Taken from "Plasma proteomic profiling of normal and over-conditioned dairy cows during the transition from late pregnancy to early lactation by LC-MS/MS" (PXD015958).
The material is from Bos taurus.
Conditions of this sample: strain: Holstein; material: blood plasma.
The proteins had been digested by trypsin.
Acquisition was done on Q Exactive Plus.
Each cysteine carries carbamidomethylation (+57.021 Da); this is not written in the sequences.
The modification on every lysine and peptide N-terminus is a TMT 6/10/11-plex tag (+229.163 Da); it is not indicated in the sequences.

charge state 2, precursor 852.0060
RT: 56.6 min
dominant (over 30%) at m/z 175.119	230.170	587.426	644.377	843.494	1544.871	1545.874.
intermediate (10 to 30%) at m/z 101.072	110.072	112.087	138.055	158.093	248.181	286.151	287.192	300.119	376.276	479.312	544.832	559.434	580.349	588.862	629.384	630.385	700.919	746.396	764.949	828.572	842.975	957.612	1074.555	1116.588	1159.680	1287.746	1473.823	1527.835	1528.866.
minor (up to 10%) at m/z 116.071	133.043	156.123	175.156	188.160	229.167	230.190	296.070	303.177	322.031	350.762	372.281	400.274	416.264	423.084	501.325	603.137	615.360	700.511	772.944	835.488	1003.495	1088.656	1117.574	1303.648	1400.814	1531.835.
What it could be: {"KLQEMAQIQR": "secure"}
Modified residues: only the fixed ones | Theoretical neutral mass: 1701.9966 Da | Cleavages seen: 9 of 9 | Organism: Bos taurus | Neutral mass: 1701.997 Da
Assigned peaks:
175.12 → y1
303.18 → y2
416.26 → y3
615.36 → y5
746.40 → y6
1003.50 → y8
1116.59 → y9
587.43 → b1
700.51 → b2
828.57 → b3
957.61 → b4
1088.66 → b5
544.83 → b5++
1159.68 → b6
580.35 → b6++
1287.75 → b7
644.38 → b7++
700.92 → b8++
764.95 → b9++
158.09 → y1-NH3
286.15 → y2-NH3
559.43 → a1
843.49 → parent-NH3++
101.07 → imm Q
112.09 → imm R-NH3
230.17 → tag ion